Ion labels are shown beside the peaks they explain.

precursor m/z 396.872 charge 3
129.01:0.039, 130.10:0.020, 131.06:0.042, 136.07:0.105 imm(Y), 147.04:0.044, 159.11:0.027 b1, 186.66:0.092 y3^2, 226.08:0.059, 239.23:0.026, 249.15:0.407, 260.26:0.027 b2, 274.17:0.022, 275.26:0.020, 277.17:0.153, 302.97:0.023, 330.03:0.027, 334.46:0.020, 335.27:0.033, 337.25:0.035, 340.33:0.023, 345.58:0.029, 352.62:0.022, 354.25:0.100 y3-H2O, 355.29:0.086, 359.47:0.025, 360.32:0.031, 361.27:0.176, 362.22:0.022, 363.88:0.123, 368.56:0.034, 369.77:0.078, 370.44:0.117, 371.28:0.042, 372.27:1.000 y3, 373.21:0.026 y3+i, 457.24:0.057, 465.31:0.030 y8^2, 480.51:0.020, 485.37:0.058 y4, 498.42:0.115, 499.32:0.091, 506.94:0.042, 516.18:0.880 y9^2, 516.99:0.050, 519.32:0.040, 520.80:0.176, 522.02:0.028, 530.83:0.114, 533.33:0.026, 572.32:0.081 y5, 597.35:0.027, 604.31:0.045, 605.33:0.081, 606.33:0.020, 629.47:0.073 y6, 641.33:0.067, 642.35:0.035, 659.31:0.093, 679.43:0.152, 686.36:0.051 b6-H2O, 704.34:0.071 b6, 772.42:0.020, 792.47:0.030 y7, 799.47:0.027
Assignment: [Carbamidomethyl]-TTHYGSLPQK
P(correct): 0.80
Precursor neutral mass: 1187.594 Da

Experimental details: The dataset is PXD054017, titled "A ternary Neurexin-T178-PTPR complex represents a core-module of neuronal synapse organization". The study covers Mus musculus and Rattus norvegicus. The sample: material: brain membrane fraction; treatment: affinity purification with anti-NRX1A; method: Orbitrap Elite, CID top10. The protease used was trypsin. MS2 resolution: low (0.5 m/z tolerance).